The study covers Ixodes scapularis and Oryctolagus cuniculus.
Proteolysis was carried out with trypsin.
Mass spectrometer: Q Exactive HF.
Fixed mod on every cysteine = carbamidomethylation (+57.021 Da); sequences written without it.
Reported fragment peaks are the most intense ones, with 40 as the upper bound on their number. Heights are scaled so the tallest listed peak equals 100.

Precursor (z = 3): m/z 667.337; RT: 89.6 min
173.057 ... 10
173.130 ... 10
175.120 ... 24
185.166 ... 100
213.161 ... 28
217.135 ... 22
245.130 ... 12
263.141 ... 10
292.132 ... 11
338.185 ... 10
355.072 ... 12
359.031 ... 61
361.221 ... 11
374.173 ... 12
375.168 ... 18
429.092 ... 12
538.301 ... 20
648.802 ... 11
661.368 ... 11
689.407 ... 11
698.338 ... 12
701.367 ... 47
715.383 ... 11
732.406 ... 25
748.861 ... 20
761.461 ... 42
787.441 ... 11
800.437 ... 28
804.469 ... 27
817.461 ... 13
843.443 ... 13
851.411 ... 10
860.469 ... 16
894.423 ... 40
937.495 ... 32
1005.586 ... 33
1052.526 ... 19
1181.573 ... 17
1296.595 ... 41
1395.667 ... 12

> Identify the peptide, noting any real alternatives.
LVSGFTVDEDHVYSLYR
Estimated confidence: 99%

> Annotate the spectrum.
175.120 = y1 | 185.166 = a2 | 213.161 = b2 | 263.141 = VY internal | 292.132 = SGF internal | 338.185 = y2 | 538.301 = y4 | 648.802 = y10++ | 698.338 = y11++ | 701.367 = y5 | 748.861 = y12++ | 800.437 = y6 | 894.423 = y15++ | 937.495 = y7 | 1052.526 = y8 | 1181.573 = y9 | 1296.595 = y10 | 1395.667 = y11

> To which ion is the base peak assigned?
The ion a2 gives the peak at m/z 185.166; it corresponds to the first 2 residues (LV), charge 1+, minus CO.